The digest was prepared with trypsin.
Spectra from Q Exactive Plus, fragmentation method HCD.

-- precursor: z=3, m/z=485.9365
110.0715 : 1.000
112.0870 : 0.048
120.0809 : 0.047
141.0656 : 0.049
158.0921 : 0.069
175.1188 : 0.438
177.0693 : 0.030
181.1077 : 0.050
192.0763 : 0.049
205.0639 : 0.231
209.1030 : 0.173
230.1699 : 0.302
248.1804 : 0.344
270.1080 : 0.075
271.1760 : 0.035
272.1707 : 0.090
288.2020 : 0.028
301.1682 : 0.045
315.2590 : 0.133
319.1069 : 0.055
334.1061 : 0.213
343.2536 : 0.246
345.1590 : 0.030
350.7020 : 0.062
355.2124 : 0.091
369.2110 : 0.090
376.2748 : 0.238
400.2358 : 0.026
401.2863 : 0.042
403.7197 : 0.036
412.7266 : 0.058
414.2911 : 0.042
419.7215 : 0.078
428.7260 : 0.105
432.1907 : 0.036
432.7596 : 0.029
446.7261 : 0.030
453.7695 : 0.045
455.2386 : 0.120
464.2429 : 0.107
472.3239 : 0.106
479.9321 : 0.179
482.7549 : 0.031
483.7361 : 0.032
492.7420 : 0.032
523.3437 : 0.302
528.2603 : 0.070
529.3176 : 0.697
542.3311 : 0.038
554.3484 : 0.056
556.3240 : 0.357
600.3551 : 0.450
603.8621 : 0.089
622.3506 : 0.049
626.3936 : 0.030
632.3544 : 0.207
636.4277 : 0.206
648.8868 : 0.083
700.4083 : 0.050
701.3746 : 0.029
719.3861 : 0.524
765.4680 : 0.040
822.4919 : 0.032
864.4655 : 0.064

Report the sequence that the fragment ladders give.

The precursor, m/z 485.9365 with charge state 3+, has neutral mass 1454.788 Da.

y ladder from the C-terminus, baseline water + proton = 19.018:
y1 175.1188: +156.1010 = R
y2 288.2020: +113.0832 = L/I
y3 401.2863: +113.0843 = L/I
y4 472.3239: +71.0376 = A
y5 632.3544: +160.0305 = C(+57.02)
y6 719.3861: +87.0317 = S
End of the y ladder to MH+: 736.41 = an unassigned stretch

b series, read from the N-terminus, beginning at a proton (1.007):
b1 343.2536: +342.2463 = L/I with the terminal +229.16
b2 414.2911: +71.0375 = A
b3 529.3176: +115.0265 = D
b4 600.3551: +71.0375 = A

b 600.3551 plus y 719.3861 differs from the neutral mass plus two protons by 137.06 = H

Record: peptide (tmt)-LADAHSC(cam)ALIR, matched; mass 1454.787 Da, calculated. Telling L from I takes more than these masses.

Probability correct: 0.99
Peak labels:
110.0715: immonium H
529.3176: b3
719.3861: y6
600.3551: b4
175.1188: y1
230.1699: whole tag
343.2536: b1
632.3544: y5
479.9321: precursor-H2O+++
209.1030: AH internal
315.2590: a1
455.2386: y8-H2O++
464.2429: y8++
472.3239: y4
428.7260: y7++
369.2110: b5++
419.7215: y7-H2O++
528.2603: b8++
158.0921: y1-NH3
412.7266: b6++
319.1069: SC(cam)A internal
181.1077: AH-CO internal
112.0870: immonium R-NH3
414.2911: b2
401.2863: y3
432.1907: SC(cam)AL internal
403.7197: b6-H2O++
271.1760: y2-NH3
483.7361: b7-H2O++
492.7420: b7++
345.1590: C(cam)AL internal
701.3746: y6-H2O
288.2020: y2